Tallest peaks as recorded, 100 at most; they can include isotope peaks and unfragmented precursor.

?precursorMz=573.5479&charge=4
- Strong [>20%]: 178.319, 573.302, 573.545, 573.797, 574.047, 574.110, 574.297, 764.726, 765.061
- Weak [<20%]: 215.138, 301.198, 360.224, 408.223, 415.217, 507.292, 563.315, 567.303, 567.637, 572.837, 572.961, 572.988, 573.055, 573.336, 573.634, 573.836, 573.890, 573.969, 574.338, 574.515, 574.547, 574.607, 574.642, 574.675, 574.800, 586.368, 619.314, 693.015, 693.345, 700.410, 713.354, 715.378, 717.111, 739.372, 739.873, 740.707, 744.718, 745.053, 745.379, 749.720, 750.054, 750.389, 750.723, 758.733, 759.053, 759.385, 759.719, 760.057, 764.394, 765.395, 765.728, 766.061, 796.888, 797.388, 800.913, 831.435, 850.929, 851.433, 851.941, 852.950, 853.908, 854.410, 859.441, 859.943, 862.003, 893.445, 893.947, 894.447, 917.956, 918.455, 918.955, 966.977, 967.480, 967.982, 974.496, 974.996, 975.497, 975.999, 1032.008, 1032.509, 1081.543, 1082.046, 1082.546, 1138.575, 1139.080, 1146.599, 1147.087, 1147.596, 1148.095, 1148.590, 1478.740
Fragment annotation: 573.797 [prec++++ M+1], 573.545 [prec++++], 967.480 [z15++ M+1], 966.977 [z15++], 764.394 [prec+++], 974.996 [c15++ M+1], 967.982 [z15++ M+2], 975.497 [c15++ M+2], 974.496 [c15++], 893.947 [z14++ M+1], 1082.046 [c17++ M+1], 1081.543 [c17++], 1082.546 [c17++ M+2], 893.445 [z14++], 797.388 [c12++ M+1], 1032.509 [c16++ M+1], 739.372 [c11++], 853.908 [c13++], 360.224 [c3+], 796.888 [c12++], 894.447 [z14++ M+2], 408.223 [z7++], 693.345 [y16+++ M+1], 693.015 [y16+++], 1032.008 [c16++], 507.292 [c4+], 619.314 [y10++], 586.368 [z5+], 700.410 [z6+], 917.956 [c14++], 854.410 [c13++ M+1], 739.873 [c11++ M+1], 215.138 [b2+], 975.999 [c15++ M+3]
Matches:
#1 LTQFWIQHQMFDNKLDVK (prob. 99%)
Modified residues: none; Formula: C106H159N27O28S; Calculated monoisotopic mass: 2290.1569 Da; Cleavages seen: 11 of 17; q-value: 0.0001; Observed mass: 2290.162 Da

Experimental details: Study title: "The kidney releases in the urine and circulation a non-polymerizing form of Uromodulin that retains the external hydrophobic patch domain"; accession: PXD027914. Experimental condition: organism: Homo sapiens; method: Orbitrap Fusion Lumos, trypsin digest, EThcD. Digestion enzyme: trypsin. These are EThcD spectra.